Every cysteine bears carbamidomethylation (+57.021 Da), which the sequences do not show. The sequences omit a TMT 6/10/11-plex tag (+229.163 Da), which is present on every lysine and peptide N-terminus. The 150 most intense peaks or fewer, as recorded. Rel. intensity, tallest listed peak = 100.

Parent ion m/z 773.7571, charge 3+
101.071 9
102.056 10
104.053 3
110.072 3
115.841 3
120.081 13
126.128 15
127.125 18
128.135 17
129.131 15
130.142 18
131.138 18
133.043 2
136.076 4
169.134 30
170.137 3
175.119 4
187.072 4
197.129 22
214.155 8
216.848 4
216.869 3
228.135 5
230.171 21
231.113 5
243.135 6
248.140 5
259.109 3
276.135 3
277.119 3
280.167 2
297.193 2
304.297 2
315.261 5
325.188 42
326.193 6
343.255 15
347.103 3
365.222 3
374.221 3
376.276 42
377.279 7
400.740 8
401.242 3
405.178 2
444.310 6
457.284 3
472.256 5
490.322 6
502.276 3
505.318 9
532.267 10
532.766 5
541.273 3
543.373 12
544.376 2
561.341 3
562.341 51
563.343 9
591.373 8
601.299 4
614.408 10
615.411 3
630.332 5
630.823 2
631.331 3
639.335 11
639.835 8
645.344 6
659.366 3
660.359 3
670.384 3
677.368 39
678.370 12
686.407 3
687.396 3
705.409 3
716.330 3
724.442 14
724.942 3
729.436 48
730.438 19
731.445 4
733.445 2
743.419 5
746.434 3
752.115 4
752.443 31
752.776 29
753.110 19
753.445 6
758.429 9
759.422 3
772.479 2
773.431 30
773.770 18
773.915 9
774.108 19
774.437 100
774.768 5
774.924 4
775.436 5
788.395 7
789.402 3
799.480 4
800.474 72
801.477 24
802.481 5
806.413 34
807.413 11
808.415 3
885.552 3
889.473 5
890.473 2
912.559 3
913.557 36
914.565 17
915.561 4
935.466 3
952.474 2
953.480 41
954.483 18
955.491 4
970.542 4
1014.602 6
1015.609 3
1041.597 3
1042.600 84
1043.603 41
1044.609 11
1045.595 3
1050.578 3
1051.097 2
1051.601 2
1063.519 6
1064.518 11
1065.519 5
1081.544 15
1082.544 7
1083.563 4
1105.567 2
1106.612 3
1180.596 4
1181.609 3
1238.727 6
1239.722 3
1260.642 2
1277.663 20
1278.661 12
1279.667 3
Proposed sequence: LTVADALEPVQFEDGEK
Est. probability: 0.99
Runners-up: none found
Chemical formula: C98[13C]8H169N21[15N]2O34
Calculated mass: 2318.2411 Da
Precursor mass error: +3.6 ppm
Explained intensity: 70%
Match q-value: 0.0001
Protein match: cAMP-dependent protein kinase type I-beta regulatory subunit (Prkar1b, P81377)
Organism: Rattus norvegicus
Neutral mass: 2318.249 Da
Assigned peaks: y1 376.28, y2 505.32, y3 562.34, y4 677.37, y5 806.41, y6 953.48, y7 1081.54, y7++ 541.27, y9 1277.66, y9++ 639.34, b1 343.26, b3 543.37, b4 614.41, b5 729.44, b6 800.47, b7 913.56, b8 1042.60, b10 1238.73, y5-H2O 788.40, y6-H2O 935.47, y7-H2O 1063.52, y7-NH3 1064.52, y7-H2O++ 532.27, y9-NH3 1260.64, y9-H2O++ 630.33, y9-NH3++ 630.82, a1 315.26, a6 772.48, a8 1014.60, PV-CO internal 169.13, AD internal 187.07, PV internal 197.13, VQ internal 228.14, LE internal 243.14, QF-CO internal 248.14, FE-H2O internal 259.11, QF internal 276.14, FE internal 277.12, PVQ internal 325.19, QFE internal 405.18, PVQF internal 472.26, PVQFE internal 601.30, PVQFED internal 716.33, immonium Q 101.07, immonium E 102.06, immonium F 120.08, intact tag 230.17, reporter 126.13, reporter 127.13, reporter 128.14, reporter 129.13, reporter 130.14, reporter 131.14, PV-CO internal isotope 170.14, PVQ internal isotope 326.19, y1 isotope 377.28, y7-H2O++ isotope 532.77, b3 isotope 544.38, y3 isotope 563.34, b4 isotope 615.41, y9++ isotope 639.84, y4 isotope 678.37, b5 isotope 730.44, b5 2nd isotope 731.45, y5-H2O isotope 789.40, b6 isotope 801.48, b6 2nd isotope 802.48, y5 isotope 807.41, y5 2nd isotope 808.42, b7 isotope 914.57, b7 2nd isotope 915.56, y6 isotope 954.48, y6 2nd isotope 955.49, a8 isotope 1015.61, b8 isotope 1043.60, b8 2nd isotope 1044.61, y7-NH3 isotope 1065.52, y7 isotope 1082.54, b10 isotope 1239.72, y9 isotope 1278.66, y9 2nd isotope 1279.67

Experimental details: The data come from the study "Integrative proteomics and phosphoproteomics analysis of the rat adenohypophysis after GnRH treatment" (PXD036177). Organism: Rattus norvegicus. Recorded for this sample: material: adenohypophysis; multiplexed conditions: negative control and GnRH (gonadorelin) treated. Proteins were subjected to digestion with trypsin. Fragmentation: HCD; instrument: Q Exactive HF.